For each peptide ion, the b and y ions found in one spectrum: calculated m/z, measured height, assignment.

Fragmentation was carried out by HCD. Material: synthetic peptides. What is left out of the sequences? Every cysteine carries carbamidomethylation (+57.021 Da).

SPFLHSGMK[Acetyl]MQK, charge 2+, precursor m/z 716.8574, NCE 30
BEGIN PEAKS
147.113 ... 54 <y1>
185.092 ... 32 <b2>
275.171 ... 16 <y2>
332.160 ... 100 <b3>
406.212 ... 27 <y3>
445.245 ... 25 <b4>
494.739 ... 42 <y8^2>
514.255 ... 25 <b9^2>
551.281 ... 28 <y9^2>
576.317 ... 18 <y4>
582.303 ... 28 <b5>
624.815 ... 36 <y10^2>
669.336 ... 16 <b6>
673.341 ... 43 <y11^2>
764.379 ... 46 <y6>
851.411 ... 100 <y7>
857.397 ... 6 <b8>
1027.503 ... 43 <b9>
1101.554 ... 44 <y9>
1158.543 ... 30 <b10>
1248.623 ... 21 <y10>
END PEAKS

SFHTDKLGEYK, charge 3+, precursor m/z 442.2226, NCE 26
BEGIN PEAKS
147.113 ... 10 <y1>
235.108 ... 12 <b2>
305.166 ... 11 <y5^2>
310.176 ... 35 <y2>
358.672 ... 4 <b6^2>
369.213 ... 11 <y6^2>
372.167 ... 14 <b3>
415.214 ... 11 <b7^2>
426.727 ... 4 <y7^2>
439.219 ... 2 <y3>
473.214 ... 5 <b4>
477.251 ... 30 <y8^2>
496.240 ... 50 <y4>
508.246 ... 13 <b9^2>
545.780 ... 100 <y9^2>
588.241 ... 12 <b5>
589.777 ... 5 <b10^2>
609.324 ... 17 <y5>
619.314 ... 9 <y10^2>
716.336 ... 12 <b6>
737.419 ... 1 <y6>
852.446 ... 4 <y7>
953.494 ... 4 <y8>
END PEAKS

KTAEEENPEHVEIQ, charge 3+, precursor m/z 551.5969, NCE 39
BEGIN PEAKS
147.076 ... 100 <y1>
230.150 ... 8 <b2>
260.160 ... 10 <y2>
301.187 ... 4 <b3>
401.682 ... 2 <b7^2>
430.230 ... 7 <b4>
450.209 ... 2 <b8^2>
559.272 ... 11 <b5>
583.260 ... 59 <b10^2>
632.794 ... 10 <b11^2>
688.315 ... 16 <b6>
697.315 ... 14 <b12^2>
802.358 ... 19 <b7>
851.426 ... 2 <y7>
899.411 ... 2 <b8>
1028.453 ... 36 <b9>
1165.512 ... 5 <b10>
END PEAKS

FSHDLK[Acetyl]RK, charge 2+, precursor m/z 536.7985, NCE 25
BEGIN PEAKS
147.113 ... 16 <y1>
235.108 ... 4 <b2>
303.214 ... 4 <y2>
372.167 ... 7 <b3>
419.748 ... 100 <y6^2>
463.264 ... 33 <y7^2>
473.319 ... 4 <y3>
487.194 ... 14 <b4>
586.404 ... 20 <y4>
600.278 ... 4 <b5>
701.430 ... 24 <y5>
838.489 ... 6 <y6>
926.484 ... 3 <b7>
END PEAKS

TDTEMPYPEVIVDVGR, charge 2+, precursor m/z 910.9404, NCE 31
BEGIN PEAKS
175.119 ... 1 <y1>
217.082 ... 8 <b2>
232.140 ... 2 <y2>
318.130 ... 7 <b3>
331.209 ... 14 <y3>
446.236 ... 3 <y4>
447.172 ... 12 <b4>
492.280 ... 9 <y9^2>
545.304 ... 4 <y5>
573.811 ... 2 <y10^2>
578.213 ... 3 <b5>
622.338 ... 1 <y11^2>
658.388 ... 6 <y6>
687.858 ... 3 <y12^2>
757.457 ... 5 <y7>
886.499 ... 2 <y8>
983.552 ... 37 <y9>
1146.615 ... 7 <y10>
1243.668 ... 100 <y11>
1374.709 ... 9 <y12>
1503.751 ... 2 <y13>
END PEAKS

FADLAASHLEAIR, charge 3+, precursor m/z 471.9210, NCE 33
BEGIN PEAKS
175.119 ... 33 <y1>
219.113 ... 53 <b2>
288.203 ... 7 <y2>
334.140 ... 42 <b3>
359.240 ... 22 <y3>
369.716 ... 58 <y6^2>
413.233 ... 42 <y7^2>
448.751 ... 51 <y8^2>
484.270 ... 100 <y9^2>
488.283 ... 51 <y4>
540.812 ... 39 <y10^2>
598.325 ... 62 <y11^2>
601.367 ... 77 <y5>
633.844 ... 40 <y12^2>
738.426 ... 57 <y6>
825.458 ... 84 <y7>
896.495 ... 68 <y8>
967.532 ... 55 <y9>
1080.616 ... 4 <y10>
END PEAKS

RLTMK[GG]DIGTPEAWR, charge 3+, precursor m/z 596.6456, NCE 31
BEGIN PEAKS
175.119 ... 5 <y1>
270.192 ... 4 <b2>
329.669 ... 38 <y5^2>
361.198 ... 3 <y2>
371.240 ... 7 <b3>
372.713 ... 2 <b5^2>
380.193 ... 5 <y6^2>
430.226 ... 13 <b6^2>
432.235 ... 14 <y3>
486.768 ... 7 <b7^2>
502.281 ... 18 <b4>
515.279 ... 2 <b8^2>
561.278 ... 11 <y4>
565.803 ... 4 <b9^2>
658.331 ... 100 <y5>
744.419 ... 8 <b5>
759.378 ... 15 <y6>
816.400 ... 70 <y7>
859.445 ... 29 <b6>
929.484 ... 10 <y8>
972.530 ... 5 <b7>
1029.551 ... 5 <b8>
1044.511 ... 6 <y9>
1130.599 ... 6 <b9>
END PEAKS

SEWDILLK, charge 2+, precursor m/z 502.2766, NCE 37
BEGIN PEAKS
147.113 ... 77 <y1>
217.082 ... 95 <b2>
260.197 ... 100 <y2>
373.281 ... 82 <y3>
403.161 ... 4 <b3>
486.365 ... 57 <y4>
518.188 ... 9 <b4>
601.392 ... 73 <y5>
631.272 ... 2 <b5>
787.471 ... 94 <y6>
916.514 ... 2 <y7>
END PEAKS

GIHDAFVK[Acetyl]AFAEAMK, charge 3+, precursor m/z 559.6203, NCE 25
BEGIN PEAKS
147.113 ... 5 <y1>
278.153 ... 3 <y2>
348.673 ... 12 <y6^2>
349.190 ... 6 <y3>
370.690 ... 1 <b7^2>
384.191 ... 5 <y7^2>
423.199 ... 1 <b4>
455.743 ... 28 <b8^2>
469.244 ... 26 <y8^2>
478.233 ... 9 <y4>
491.261 ... 17 <b9^2>
494.236 ... 7 <b5>
518.778 ... 12 <y9^2>
549.270 ... 30 <y5>
564.795 ... 2 <b10^2>
641.304 ... 32 <b6>
664.835 ... 3 <b12^2>
696.339 ... 64 <y6>
740.373 ... 42 <b7>
767.376 ... 100 <y7>
910.478 ... 12 <b8>
937.481 ... 28 <y8>
981.515 ... 16 <b9>
END PEAKS

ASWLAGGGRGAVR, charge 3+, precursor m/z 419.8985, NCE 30
BEGIN PEAKS
159.076 ... 6 <b2>
175.119 ... 12 <y1>
336.699 ... 2 <y7^2>
345.156 ... 3 <b3>
365.209 ... 24 <y8^2>
400.728 ... 94 <y9^2>
402.246 ... 5 <y4>
457.270 ... 100 <y10^2>
550.310 ... 45 <y11^2>
593.826 ... 14 <y12^2>
END PEAKS

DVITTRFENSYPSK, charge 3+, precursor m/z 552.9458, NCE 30
BEGIN PEAKS
147.113 ... 7 <y1>
215.103 ... 26 <b2>
234.145 ... 3 <y2>
328.187 ... 2 <b3>
331.198 ... 28 <y3>
494.261 ... 2 <y4>
564.278 ... 2 <y9^2>
581.293 ... 2 <y5>
614.801 ... 15 <y10^2>
665.325 ... 70 <y11^2>
695.336 ... 2 <y6>
721.867 ... 100 <y12^2>
971.447 ... 1 <y8>
END PEAKS

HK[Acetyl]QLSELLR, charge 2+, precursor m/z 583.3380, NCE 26
BEGIN PEAKS
175.119 ... 16 <y1>
288.203 ... 2 <y2>
308.172 ... 68 <b2>
401.287 ... 7 <y3>
436.230 ... 6 <b3>
514.809 ... 33 <y8^2>
530.330 ... 3 <y4>
549.314 ... 7 <b4>
617.362 ... 17 <y5>
636.346 ... 1 <b5>
730.446 ... 28 <y6>
765.389 ... 7 <b6>
858.504 ... 100 <y7>
878.473 ... 8 <b7>
991.557 ... 6 <b8>
1028.610 ... 44 <y8>
END PEAKS

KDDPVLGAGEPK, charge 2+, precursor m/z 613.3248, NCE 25
BEGIN PEAKS
147.113 ... 2 <y1>
244.129 ... 15 <b2>
244.166 ... 75 <y2>
359.156 ... 99 <b3>
373.208 ... 1 <y3>
430.230 ... 6 <y4>
434.250 ... 4 <y9^2>
491.764 ... 1 <y10^2>
501.267 ... 4 <y5>
540.272 ... 2 <b11^2>
555.277 ... 7 <b5>
558.288 ... 25 <y6>
668.361 ... 15 <b6>
671.372 ... 13 <y7>
725.383 ... 3 <b7>
770.441 ... 4 <y8>
796.420 ... 5 <b8>
853.441 ... 2 <b9>
867.493 ... 100 <y9>
982.484 ... 59 <b10>
1079.537 ... 2 <b11>
1097.547 ... 39 <y11>
END PEAKS